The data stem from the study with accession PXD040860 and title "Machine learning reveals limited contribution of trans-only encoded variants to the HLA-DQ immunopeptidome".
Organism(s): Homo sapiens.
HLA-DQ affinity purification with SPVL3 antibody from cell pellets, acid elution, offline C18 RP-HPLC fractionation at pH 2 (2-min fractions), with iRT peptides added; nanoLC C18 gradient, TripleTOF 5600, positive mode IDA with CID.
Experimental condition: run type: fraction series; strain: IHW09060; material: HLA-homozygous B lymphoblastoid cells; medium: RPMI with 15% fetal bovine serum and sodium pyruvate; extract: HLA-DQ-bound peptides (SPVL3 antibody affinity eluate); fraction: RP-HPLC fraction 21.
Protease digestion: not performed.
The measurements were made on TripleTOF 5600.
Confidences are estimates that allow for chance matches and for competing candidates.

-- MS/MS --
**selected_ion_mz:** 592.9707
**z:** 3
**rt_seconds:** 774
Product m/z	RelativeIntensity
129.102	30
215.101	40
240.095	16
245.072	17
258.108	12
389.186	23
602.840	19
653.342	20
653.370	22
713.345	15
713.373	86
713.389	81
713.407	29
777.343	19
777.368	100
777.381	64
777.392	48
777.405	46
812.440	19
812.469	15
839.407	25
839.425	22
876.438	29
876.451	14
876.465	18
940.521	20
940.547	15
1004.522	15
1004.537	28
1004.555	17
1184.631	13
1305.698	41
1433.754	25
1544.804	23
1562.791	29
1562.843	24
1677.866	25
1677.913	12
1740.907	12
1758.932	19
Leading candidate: VDEQTTVKVPMM[+15.9949]NRL
Probability: 0.50
Competing matches: VDEQTTVKVPM[+15.9949]MNRL, probability 0.45
These differ only in where the modification sits.
From protein: Alpha-1-antiproteinase (SERPINA1, P34955)
Organism: Bos taurus
Identified fragments for the leading candidate: 215.10: b(2); 389.19: y(6)++; 602.84: y(10)++; 653.34: y(11)++; 713.37: y(6)-CH4SO; 777.38: y(6); 812.44: y(7)-CH4SO; 839.43: y(14)++; 876.44: y(7); 940.55: y(8)-CH4SO; 1004.54: y(8); 1305.70: y(11); 1433.75: y(12); 1544.80: y(13)-H2O; 1562.79: y(13); 1677.87: y(14)